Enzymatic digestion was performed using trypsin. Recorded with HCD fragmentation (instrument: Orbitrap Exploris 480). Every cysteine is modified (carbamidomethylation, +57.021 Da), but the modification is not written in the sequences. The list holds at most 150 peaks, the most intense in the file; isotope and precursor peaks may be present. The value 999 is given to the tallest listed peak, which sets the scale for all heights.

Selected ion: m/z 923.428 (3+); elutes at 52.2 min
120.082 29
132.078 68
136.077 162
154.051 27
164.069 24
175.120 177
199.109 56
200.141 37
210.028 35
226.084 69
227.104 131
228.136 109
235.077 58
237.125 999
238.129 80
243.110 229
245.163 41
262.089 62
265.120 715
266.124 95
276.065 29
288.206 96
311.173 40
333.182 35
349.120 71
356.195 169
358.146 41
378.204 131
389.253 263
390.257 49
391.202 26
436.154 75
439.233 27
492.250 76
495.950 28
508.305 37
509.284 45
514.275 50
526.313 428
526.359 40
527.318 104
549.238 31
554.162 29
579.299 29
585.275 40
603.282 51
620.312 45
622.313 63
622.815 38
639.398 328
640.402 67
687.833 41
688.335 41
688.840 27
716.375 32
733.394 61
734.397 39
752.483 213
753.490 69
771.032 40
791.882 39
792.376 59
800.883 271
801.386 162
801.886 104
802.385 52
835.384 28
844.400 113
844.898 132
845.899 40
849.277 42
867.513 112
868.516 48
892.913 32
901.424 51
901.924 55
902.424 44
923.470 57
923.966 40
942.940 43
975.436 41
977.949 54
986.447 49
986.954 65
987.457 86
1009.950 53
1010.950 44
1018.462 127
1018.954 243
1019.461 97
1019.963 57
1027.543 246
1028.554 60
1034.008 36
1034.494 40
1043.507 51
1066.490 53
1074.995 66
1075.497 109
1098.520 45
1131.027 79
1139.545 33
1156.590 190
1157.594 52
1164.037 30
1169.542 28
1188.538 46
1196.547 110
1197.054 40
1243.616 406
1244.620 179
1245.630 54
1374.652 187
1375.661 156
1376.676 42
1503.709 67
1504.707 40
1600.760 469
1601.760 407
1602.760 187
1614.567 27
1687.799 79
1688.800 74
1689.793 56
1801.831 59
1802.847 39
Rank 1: TYINQLSM[Oxidation]NSPEMSECDILHTLR - 99%
Calculated monoisotopic mass: 2767.2615 Da | Backbone bonds with an ion: 20 of 22 | Observed mass: 2767.262 Da
Identified fragments:
136.077	Y immonium
175.120	y1
199.109	internal PE-CO
200.141	internal IN-CO
227.104	internal PE
228.136	internal IN
235.077	internal SM[Oxidation]
237.125	a2
238.129	a2 M+1
243.110	internal NQ
262.089	internal M[Oxidation]N
265.120	b2
266.124	b2 M+1
276.065	internal CD
288.206	y2
349.120	internal SM[Oxidation]N
356.195	internal INQ
358.146	internal PEM
378.204	b3
389.253	y3
390.257	y3 M+1
391.202	internal YIN
436.154	internal SM[Oxidation]NS
492.250	b4
508.305	y4-H2O
509.284	y4-NH3
514.275	y8^2+
526.313	y4
527.318	y4 M+1
603.282	b5-NH3
620.312	b5
622.313	y10^2+
622.815	y10^2+ M+1
639.398	y5
640.402	y5 M+1
687.833	y11^2+
688.335	y11^2+ M+1
688.840	y11^2+ M+2
716.375	b6-NH3
733.394	b6
734.397	b6 M+1
752.483	y6
753.490	y6 M+1
791.882	y13-H2O^2+
792.376	y13-NH3^2+
800.883	y13^2+
801.386	y13^2+ M+1
801.886	y13^2+ M+2
802.385	y13^2+ M+3
835.384	y14-H2O^2+
844.400	y14^2+
844.898	y14^2+ M+1
867.513	y7
868.516	y7 M+1
892.913	y15-NH3^2+
901.424	y15^2+
901.924	y15^2+ M+1
902.424	y15^2+ M+2
1009.950	y17-NH3^2+
1018.462	y17^2+
1027.543	y8
1028.554	y8 M+1
1066.490	y18-NH3^2+
1074.995	y18^2+
1075.497	y18^2+ M+1
1156.590	y9
1157.594	y9 M+1
1243.616	y10
1244.620	y10 M+1
1245.630	y10 M+2
1374.652	y11
1375.661	y11 M+1
1376.676	y11 M+2
1503.709	y12
1504.707	y12 M+1
1600.760	y13
1601.760	y13 M+1
1602.760	y13 M+2
1687.799	y14
1688.800	y14 M+1
1689.793	y14 M+2
1801.831	y15
1802.847	y15 M+1